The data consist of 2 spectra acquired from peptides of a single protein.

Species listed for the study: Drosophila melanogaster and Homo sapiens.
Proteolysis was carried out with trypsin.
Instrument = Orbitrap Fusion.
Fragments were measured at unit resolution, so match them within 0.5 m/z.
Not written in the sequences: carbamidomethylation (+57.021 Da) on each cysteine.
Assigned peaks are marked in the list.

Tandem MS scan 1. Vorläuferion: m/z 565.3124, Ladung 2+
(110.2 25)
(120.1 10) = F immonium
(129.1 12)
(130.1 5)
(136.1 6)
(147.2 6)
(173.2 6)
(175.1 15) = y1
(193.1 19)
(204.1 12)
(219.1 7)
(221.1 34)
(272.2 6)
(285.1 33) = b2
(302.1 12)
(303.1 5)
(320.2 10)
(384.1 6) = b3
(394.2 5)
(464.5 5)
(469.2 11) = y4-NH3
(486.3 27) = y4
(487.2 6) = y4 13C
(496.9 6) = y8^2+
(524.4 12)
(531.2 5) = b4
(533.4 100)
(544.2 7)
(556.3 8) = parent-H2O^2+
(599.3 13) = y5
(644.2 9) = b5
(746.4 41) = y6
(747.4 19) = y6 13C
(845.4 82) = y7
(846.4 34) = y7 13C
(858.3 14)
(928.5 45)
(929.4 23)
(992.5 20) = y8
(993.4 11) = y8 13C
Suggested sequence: HM(+15.99)VFLPLTR [0.99]

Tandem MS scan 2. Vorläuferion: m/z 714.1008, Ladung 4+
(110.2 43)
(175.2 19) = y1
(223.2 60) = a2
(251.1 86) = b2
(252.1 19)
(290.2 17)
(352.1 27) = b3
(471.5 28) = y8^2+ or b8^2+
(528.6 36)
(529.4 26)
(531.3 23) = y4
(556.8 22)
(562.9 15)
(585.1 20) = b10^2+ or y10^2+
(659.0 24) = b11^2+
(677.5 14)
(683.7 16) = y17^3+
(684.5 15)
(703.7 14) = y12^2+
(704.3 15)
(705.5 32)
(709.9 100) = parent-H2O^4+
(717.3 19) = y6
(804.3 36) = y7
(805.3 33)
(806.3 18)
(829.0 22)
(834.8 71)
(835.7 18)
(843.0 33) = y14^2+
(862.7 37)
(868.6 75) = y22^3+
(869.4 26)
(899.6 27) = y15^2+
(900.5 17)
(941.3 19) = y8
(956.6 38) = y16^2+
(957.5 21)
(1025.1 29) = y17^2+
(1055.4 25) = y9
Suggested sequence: HLTPEVQHNIFMHTINHSADNLER [0.99]

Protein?
Integrator complex subunit 10 (IntS10, Q9VZM7, Drosophila melanogaster).

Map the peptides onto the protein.
HLTPEVQHNIFMHTINHSADNLER (108-131), HMVFLPLTR (447-455).

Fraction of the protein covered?
33 of 631 residues, which is 5%.